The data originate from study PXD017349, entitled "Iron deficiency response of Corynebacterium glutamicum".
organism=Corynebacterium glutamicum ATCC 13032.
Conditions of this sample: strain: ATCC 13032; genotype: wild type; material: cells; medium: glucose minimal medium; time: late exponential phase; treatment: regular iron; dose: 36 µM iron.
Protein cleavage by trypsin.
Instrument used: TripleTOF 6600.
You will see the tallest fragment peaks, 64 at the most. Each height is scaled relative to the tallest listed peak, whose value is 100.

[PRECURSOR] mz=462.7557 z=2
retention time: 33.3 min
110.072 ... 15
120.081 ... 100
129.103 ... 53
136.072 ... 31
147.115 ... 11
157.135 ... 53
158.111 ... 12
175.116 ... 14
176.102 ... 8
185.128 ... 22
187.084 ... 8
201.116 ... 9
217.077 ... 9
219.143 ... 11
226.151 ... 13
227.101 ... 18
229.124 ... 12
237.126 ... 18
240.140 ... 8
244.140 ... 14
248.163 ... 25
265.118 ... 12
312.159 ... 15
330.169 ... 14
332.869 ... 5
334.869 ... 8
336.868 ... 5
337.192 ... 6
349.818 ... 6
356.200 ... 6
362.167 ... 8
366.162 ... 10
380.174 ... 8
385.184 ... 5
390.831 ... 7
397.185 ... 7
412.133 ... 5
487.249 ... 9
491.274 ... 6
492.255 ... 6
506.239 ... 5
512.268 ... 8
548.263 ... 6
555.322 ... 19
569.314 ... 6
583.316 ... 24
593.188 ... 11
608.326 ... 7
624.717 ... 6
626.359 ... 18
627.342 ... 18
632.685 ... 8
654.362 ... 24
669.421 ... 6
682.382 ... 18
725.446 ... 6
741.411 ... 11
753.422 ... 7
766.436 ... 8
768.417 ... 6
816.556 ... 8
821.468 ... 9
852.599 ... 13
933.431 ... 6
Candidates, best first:
- AILDTYTK (strong, 90%)
Bond coverage: 4 of 7; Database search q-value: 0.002; Protein's organism: Corynebacterium glutamicum; Order not shown by the fragments: A1-I2, L3-D4, T5-Y6
Identified fragments:
ion	m/z
y1-18	129.103
y1	147.115
a2	157.135
b2	185.128
y2	248.163
y4	512.268